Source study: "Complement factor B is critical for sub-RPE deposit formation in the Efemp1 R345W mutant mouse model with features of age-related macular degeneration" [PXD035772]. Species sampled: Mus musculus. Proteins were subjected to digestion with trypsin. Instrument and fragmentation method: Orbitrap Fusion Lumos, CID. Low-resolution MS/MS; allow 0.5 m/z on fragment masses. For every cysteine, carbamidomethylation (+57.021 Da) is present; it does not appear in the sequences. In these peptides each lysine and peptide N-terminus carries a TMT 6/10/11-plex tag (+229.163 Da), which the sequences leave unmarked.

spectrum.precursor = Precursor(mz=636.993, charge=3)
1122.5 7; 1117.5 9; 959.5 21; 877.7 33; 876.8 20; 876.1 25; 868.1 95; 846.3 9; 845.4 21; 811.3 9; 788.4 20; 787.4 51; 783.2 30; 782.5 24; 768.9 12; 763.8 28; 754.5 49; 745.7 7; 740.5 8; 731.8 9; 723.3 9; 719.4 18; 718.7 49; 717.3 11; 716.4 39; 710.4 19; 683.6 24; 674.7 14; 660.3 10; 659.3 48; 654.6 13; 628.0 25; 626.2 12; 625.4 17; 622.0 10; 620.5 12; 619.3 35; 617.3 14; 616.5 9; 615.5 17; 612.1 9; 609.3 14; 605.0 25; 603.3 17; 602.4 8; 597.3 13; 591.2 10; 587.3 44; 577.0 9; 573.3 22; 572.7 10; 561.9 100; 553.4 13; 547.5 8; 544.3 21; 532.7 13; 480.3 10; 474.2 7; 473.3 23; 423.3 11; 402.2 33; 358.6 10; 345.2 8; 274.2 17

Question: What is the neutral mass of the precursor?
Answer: It is 1907.957 Da, since (m/z − 1.00728) × 3 gives that value.

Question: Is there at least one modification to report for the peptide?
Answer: No, none.

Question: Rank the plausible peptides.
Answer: TASGGIENYQDAAQVR (prob. 0.99)

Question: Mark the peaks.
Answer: y2 +VR at 274.2 | y4 +AQ at 473.3 | y5 +A at 544.3 | y6 +D at 659.3 | y7 +Q at 787.4 | y9++ +NY at 532.7 | y10++ +E at 597.3 | b5 at 603.3 | b6 +I at 716.4 | b7 +E at 845.4 | b8 +N at 959.5 | b8++ at 480.3 | b9 +Y at 1122.5 | b9++ at 561.9 | b11++ +QD at 683.6 | b12++ +A at 718.7 | b15++ +AQV at 868.1 | y3 or b2 at 402.2 | y14++ or b13++ at 754.5 | y4 isotope at 474.2 | y6 isotope at 660.3 | b6 isotope at 717.3 | y7 isotope at 788.4 | b7 isotope at 846.3